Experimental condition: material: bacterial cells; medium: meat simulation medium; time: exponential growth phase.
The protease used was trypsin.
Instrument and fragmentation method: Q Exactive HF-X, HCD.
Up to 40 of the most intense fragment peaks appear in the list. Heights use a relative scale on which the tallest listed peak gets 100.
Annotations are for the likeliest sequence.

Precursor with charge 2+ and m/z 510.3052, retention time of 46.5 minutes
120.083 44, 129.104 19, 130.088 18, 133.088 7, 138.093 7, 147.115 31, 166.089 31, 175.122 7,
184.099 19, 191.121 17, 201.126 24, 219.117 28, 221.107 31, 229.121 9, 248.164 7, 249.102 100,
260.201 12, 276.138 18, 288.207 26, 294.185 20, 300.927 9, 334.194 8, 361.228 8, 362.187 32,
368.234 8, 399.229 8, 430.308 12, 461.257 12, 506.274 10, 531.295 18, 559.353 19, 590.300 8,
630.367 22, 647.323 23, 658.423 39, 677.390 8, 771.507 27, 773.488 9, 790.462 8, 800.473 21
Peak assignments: [(129.104, "y1-H2O"), (130.088, "y1-NH3"), (147.115, "y1"), (201.126, "internal-VE-CO"), (221.107, "a2"), (229.121, "internal-VE"), (249.102, "b2"), (260.201, "y2"), (334.194, "a3"), (362.187, "b3"), (399.229, "internal-IVEG"), (430.308, "y4"), (461.257, "b4"), (559.353, "y5"), (590.300, "b5"), (647.323, "b6"), (658.423, "y6"), (771.507, "y7")]
Possible identities:
- (-17.03)-QHIVEGLIK | very strong
PTMs: cyclisation to pyroglutamate on the N-terminus
Elemental formula: C47H78N12O13
Mass error: +14.4 ppm
Intensity explained: 55%
Backbone bonds with an ion: 7 of 8